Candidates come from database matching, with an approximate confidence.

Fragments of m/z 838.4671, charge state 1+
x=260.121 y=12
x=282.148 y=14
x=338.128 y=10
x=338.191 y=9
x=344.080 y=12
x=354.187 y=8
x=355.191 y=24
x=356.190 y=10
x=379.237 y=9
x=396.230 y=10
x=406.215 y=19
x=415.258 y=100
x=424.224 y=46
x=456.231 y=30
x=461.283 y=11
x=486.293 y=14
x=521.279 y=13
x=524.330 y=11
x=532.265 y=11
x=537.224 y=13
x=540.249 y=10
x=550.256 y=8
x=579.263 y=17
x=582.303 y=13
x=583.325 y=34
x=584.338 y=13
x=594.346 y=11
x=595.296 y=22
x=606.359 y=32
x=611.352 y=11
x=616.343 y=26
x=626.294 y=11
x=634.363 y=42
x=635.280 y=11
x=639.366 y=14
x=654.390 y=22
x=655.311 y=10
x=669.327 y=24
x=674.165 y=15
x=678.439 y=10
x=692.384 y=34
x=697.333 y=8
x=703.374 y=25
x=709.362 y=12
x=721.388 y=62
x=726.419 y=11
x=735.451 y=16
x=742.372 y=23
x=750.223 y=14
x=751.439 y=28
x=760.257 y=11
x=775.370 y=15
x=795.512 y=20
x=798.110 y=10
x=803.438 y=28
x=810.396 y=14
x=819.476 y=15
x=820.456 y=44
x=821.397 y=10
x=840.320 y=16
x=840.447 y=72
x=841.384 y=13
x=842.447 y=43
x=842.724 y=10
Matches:
- SPPAAPLSV	0.99
Mods: none
Elemental formula: C38H63N9O12
Monoisotopic mass: 837.4596 Da
Intensity explained: 38%
Cleavages seen: 8 of 8
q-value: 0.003
Measured neutral mass: 837.460 Da
Peak assignments:
- 415.258: y4
- 486.293: y5
- 654.390: y7
- 751.439: y8
- 282.148: b3
- 424.224: b5
- 521.279: b6
- 634.363: b7
- 721.388: b8
- 406.215: b5-18
- 616.343: b7-18
- 703.374: b8-18
- 396.230: a5
- 606.359: a7
- 820.456: precursor-18

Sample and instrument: Derived from Homo sapiens. Sample conditions: material: pancreatic islets; clinical group: non-diabetic donor; treatment: none (untreated); extract: HLA class I-bound peptides (W6/32 immunoprecipitation). Digestion protocol: none (no protease). Instrument = timsTOF SCP.